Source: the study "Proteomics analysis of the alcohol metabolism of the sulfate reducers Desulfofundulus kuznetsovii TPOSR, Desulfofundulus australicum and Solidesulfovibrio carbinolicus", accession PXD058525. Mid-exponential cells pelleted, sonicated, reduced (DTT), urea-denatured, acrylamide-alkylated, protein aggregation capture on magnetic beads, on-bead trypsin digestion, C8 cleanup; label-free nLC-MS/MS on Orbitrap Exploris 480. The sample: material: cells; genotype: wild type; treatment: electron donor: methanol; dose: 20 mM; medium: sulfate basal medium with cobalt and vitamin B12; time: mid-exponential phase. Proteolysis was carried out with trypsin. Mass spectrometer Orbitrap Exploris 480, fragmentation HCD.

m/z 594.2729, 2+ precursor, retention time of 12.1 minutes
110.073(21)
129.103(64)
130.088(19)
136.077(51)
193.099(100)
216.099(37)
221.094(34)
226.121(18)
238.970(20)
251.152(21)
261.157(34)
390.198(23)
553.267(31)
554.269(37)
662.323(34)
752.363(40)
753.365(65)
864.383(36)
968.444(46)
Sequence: GYSQAQYEGGK, 0.99
PTMs: none | Monoisotopic mass: 1186.5255 Da | Share of listed intensity explained: 59% | Bonds covered: 5 of 10 | Protein match: BMP family ABC transporter substrate-binding protein (C3Y92_18815, A0A4P6HPF8) | Location: 42-52 | Measured neutral mass: 1186.531 Da | Residues the ladder does not order: G1-Y2, S3-Q4, A5-Q6, G9-K11
Peak assignments: 193.099 = a2 | 129.103 = y1-18 | 136.077 = imm. Y | 752.363 = y7 | 216.099 = internal SQ | 261.157 = y3 | 221.094 = b2 | 553.267 = y5 | 390.198 = y4 | 130.088 = y1-17